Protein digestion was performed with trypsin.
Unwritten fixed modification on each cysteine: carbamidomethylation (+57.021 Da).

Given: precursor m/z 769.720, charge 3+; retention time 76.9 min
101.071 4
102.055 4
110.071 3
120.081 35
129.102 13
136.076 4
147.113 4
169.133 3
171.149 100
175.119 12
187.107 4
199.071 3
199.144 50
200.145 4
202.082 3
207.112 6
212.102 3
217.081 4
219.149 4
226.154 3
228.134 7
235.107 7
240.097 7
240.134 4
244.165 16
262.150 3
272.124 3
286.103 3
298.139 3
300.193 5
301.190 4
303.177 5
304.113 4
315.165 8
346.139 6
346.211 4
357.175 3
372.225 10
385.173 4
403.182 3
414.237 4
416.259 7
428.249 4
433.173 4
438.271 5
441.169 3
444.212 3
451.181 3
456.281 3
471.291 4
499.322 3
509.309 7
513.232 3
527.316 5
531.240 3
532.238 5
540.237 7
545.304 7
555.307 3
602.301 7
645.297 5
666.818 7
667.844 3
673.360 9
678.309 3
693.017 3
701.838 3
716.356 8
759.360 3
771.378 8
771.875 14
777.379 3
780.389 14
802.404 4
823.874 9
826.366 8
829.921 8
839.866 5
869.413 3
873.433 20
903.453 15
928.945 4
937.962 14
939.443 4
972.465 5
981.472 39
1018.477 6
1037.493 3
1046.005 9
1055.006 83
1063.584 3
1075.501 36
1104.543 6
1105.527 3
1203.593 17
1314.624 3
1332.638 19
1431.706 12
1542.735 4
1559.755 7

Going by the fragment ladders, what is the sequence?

Precursor: m/z 769.720; charge: 3+; neutral mass: 2306.138 Da.

Beginning at water plus a proton (19.018), read the y ions from the C-terminus:
y1 175.119: +156.101 = R
y2 303.177: +128.058 = Q
y3 416.259: +113.082 = L/I
y4 545.304: +129.045 = E
y5 673.360: +128.056 = Q
y6 802.404: +129.044 = E
y7 903.453: +101.049 = T
y8 1018.477: +115.024 = D
y9 1075.501: +57.024 = G
y10 1203.593: +128.092 = K
y11 1332.638: +129.045 = E
y12 1431.706: +99.068 = V
y13 1559.755: +128.049 = Q
MH+ - last y ion: 747.39 = a gap, left open

Here is the b series, read from the N-terminus and starting from a proton (1.007):
b2 199.144: +198.137 = perhaps V + V
b3 346.211: +147.067 = F

Across the two ladders, b 346.211 to the complement of y 1559.755: 402.19 = a gap, left open

Combined: {198.137}F{402.19}QVEKGDTEQELQR. These steps give only the mass of each gap. Each L may be isoleucine.

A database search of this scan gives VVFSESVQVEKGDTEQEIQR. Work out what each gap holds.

The gap of 198.137 is VV, calculated 198.137.
The gap of 402.19 is SESV, calculated 402.175.
Its calculated mass is 2306.139 Da, and the precursor gives 2306.138.

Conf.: very strong, 99%
Fragment matches: 175.119 -> y1 | 303.177 -> y2 | 416.259 -> y3 | 545.304 -> y4 | 673.360 -> y5 | 802.404 -> y6 | 903.453 -> y7 | 1018.477 -> y8 | 1075.501 -> y9 | 1203.593 -> y10 | 602.301 -> y10 2+ | 1332.638 -> y11 | 666.818 -> y11 2+ | 1431.706 -> y12 | 716.356 -> y12 2+ | 1559.755 -> y13 | 780.389 -> y13 2+ | 829.921 -> y14 2+ | 873.433 -> y15 2+ | 937.962 -> y16 2+ | 981.472 -> y17 2+ | 1055.006 -> y18 2+ | 199.144 -> b2 | 346.211 -> b3 | 1314.624 -> y11-H2O | 1542.735 -> y13-NH3 | 771.378 -> y13-H2O 2+ | 771.875 -> y13-NH3 2+ | 928.945 -> y16-H2O 2+ | 972.465 -> y17-H2O 2+ | 1046.005 -> y18-H2O 2+ | 171.149 -> a2 | 187.107 -> int SV | 199.071 -> int SE-H2O | 207.112 -> int FS-CO | 217.081 -> int SE | 228.134 -> int VQ | 235.107 -> int FS | 286.103 -> int SES-H2O | 304.113 -> int SES | 315.165 -> int SVQ | 357.175 -> int QVE | 403.182 -> int SESV | 414.237 -> int SVQV | 444.212 -> int ESVQ | 451.181 -> int FSES | 101.071 -> imm(Q) | 102.055 -> imm(E) | 120.081 -> imm(F)